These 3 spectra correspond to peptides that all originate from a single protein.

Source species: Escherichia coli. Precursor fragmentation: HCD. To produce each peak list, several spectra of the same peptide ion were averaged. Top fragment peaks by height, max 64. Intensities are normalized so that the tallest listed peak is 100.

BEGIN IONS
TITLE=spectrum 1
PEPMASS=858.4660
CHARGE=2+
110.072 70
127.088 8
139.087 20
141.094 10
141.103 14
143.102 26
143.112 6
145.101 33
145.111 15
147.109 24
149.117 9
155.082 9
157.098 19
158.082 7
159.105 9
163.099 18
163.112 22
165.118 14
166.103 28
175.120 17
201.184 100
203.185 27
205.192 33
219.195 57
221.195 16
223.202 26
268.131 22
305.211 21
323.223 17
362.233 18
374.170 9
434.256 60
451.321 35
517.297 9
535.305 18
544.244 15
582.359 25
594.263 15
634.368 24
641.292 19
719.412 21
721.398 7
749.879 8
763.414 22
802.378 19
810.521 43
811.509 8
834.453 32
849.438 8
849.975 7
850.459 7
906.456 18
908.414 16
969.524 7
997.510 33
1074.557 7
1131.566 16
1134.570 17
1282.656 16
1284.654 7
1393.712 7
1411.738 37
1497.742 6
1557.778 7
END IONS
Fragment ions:
451.321	y1 +K[+304.2054]
582.359	y2 +M
719.412	y3 +H
1282.656	y8
434.256	b1 +[+304.2054]-E
535.305	b2 +T
634.368	b3 +V
763.414	b4 +E
834.453	b5 +A
997.510	b6 +Y
1134.570	b7 +H
517.297	b2-18
969.524	a6
110.072	immonium H
305.211	cleaved tag
Peptide candidates:
* [+304.2054]-ETVEAYHMK[+304.2054]	firm

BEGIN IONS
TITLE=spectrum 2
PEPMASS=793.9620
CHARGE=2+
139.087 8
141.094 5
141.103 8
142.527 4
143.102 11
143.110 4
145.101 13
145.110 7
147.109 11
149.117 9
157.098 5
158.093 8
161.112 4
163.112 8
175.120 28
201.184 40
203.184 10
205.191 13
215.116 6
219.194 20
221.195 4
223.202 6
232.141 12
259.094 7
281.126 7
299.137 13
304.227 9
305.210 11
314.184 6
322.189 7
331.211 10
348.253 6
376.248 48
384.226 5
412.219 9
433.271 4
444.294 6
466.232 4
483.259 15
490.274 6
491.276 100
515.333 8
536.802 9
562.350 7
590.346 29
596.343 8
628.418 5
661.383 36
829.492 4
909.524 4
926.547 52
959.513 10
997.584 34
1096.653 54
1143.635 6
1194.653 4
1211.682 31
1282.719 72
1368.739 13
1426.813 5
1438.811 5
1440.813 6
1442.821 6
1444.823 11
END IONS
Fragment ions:
175.120	y1 +R
232.141	y2 +G
331.211	y3 +V
444.294	y4 +I
515.333	y5 +A
628.418	y6 +L
829.492	y8 +SN
926.547	y9 +P
997.584	y10 +A
1096.653	y11 +V
1211.682	y12 +D
376.248	b1 +[+304.2054]-A
491.276	b2 +D
590.346	b3 +V
661.383	b4 +A
959.513	b7 +PSN
1143.635	b9 +LA
158.093	y1-17
215.116	y2-17
314.184	y3-17
909.524	y9-17
1194.653	y12-17
348.253	a1
562.350	a3
157.098	int(VG)
281.126	int(PSN-18)
299.137	int(PSN)
412.219	int(PSNL)
483.259	int(PSNLA)
596.343	int(PSNLAI)
305.210	cleaved tag
Peptide candidates:
* [+304.2054]-ADVAPSNLAIVGR	firm

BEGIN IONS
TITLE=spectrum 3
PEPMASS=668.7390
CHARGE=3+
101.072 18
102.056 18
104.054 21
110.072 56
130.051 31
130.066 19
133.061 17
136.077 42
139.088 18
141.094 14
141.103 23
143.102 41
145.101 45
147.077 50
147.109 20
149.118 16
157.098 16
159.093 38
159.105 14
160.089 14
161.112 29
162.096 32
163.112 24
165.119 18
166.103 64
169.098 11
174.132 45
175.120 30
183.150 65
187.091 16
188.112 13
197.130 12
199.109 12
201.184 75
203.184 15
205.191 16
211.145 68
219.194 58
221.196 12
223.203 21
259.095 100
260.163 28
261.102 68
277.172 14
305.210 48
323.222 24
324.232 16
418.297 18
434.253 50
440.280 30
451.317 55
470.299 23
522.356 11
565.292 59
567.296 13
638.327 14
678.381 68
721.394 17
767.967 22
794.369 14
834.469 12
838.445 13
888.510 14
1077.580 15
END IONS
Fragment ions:
147.077	y1 +Q
260.163	y2 +I
470.299	y4 +PL
434.253	b1 +[+304.2054]-E
565.292	b2 +M
678.381	b3 +L
888.510	b5 +PL
767.967	b8^2 +VDK[+304.2054]
130.051	y1-17
101.072	immonium Q
102.056	immonium E
104.054	immonium M
305.210	cleaved tag
Peptide candidates:
* [+304.2054]-EMLPLVDK[+304.2054]PLIQ	firm

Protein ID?
UTP--glucose-1-phosphate uridylyltransferase (galU, P0AEP3).

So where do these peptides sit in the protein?
EMLPLVDKPLIQ (32-43), ADVAPSNLAIVGR (205-217), ETVEAYHMK (252-260).

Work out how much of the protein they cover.
34 of 302 residues; coverage 11%.